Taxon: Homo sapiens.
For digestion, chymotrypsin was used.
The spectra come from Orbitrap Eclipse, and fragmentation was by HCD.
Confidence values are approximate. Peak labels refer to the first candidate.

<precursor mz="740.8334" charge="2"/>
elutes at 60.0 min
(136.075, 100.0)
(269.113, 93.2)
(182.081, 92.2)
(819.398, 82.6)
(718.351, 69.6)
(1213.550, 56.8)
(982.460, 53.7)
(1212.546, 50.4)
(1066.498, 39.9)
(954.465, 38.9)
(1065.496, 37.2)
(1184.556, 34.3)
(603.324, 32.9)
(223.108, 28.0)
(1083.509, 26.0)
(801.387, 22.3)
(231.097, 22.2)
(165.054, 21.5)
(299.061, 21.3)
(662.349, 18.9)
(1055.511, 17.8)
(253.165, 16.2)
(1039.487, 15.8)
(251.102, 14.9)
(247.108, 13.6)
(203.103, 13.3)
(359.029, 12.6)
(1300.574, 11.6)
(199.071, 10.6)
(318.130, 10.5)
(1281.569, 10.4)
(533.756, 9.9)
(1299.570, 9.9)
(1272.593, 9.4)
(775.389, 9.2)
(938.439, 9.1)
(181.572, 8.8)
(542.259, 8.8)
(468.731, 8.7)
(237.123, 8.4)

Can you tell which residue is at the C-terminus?
Tyrosine, written Y.

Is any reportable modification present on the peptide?
No, none to report.

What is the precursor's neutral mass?
In daltons, 1479.652, from (m/z − 1.00728) × 2.

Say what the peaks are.
182.081	y(1) +Y
269.113	y(2) +S
603.324	b(5)
718.351	b(6) +D
819.398	b(7) +T
982.460	b(8) +Y
1083.509	b(9) +T
542.259	b(9)^2
1212.546	b(10) +E
251.102	y(2)-H2O
253.165	b(2)-NH3
801.387	b(7)-H2O
1065.496	b(9)-H2O
1281.569	b(11)-H2O
954.465	a(8)
1055.511	a(9)
1184.556	a(10)
203.103	int(TE-CO)
231.097	int(TE)
318.130	int(TES)
136.075	Imm-Y
1066.498	b(9)-H2O 13C
1213.550	b(10) 13C

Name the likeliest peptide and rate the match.
LRFADDTYTESY
Posterior probability: 0.99

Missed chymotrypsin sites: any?
After L1, F3 and Y8; 3 in total.

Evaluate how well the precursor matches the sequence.
The theoretical value, m/z 740.8332, yields a relative error of +0.3 ppm.

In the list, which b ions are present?
b5, b6, b7, b8, b9 and b10.

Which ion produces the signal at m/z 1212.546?
m/z: 1212.546 | Ion: b(10) | Description: the first 10 residues (LRFADDTYTE), charge 1+